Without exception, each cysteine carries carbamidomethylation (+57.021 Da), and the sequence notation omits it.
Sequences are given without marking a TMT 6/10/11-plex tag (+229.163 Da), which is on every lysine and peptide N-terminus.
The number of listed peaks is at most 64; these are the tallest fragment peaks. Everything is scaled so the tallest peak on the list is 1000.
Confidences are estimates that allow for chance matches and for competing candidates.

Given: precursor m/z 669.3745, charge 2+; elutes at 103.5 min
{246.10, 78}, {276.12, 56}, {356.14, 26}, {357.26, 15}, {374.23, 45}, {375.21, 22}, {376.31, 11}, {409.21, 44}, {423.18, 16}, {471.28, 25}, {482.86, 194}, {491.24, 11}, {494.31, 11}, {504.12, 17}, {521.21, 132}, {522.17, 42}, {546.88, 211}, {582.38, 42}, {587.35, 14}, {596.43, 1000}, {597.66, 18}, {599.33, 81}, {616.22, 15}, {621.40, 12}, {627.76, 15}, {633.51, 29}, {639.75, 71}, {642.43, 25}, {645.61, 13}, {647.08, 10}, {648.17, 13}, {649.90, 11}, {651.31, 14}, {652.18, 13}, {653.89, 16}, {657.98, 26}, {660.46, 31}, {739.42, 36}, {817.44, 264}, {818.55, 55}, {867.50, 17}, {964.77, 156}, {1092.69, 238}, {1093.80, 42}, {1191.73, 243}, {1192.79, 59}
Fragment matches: 246.10: y2 +VQ, 374.23: y3 +Q, 521.21: y4 +F, 739.42: y6 +AF, 471.28: b3 +AGL, 599.33: b4 +Q, 817.44: b6 +AF, 964.77: b7 +F, 1092.69: b8 +Q, 1191.73: b9 +V, 356.14: y3-H2O, 582.38: b4-NH3, 642.43: a5, 660.46: precursor-H2O++, 522.17: y4 isotope, 818.55: b6 isotope, 1093.80: b8 isotope, 1192.79: b9 isotope
Interpretation: AGLQAFFQVQ (prob. 0.99)
Modified residues: only the fixed ones
Formula: C60[13C]4H97N14[15N]O16
Precursor mass error: +0.2 ppm
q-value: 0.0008
Order taken from the database: A1-L3, A5-F6

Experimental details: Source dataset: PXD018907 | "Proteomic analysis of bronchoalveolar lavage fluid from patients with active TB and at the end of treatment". Sample source (organism): Homo sapiens. Conditions of this sample: material: bronchoalveolar lavage fluid supernatant; mixed groups: active TB pretreatment and end of treatment in one TMT set; extract: albumin and IgG depleted, C18 StageTip fractionated peptides; fraction: fraction 8. Protease used: trypsin. The peptide ions were fragmented by CID; the mass spectrometer was Orbitrap Fusion Lumos. MS2 resolution: low (0.5 m/z tolerance).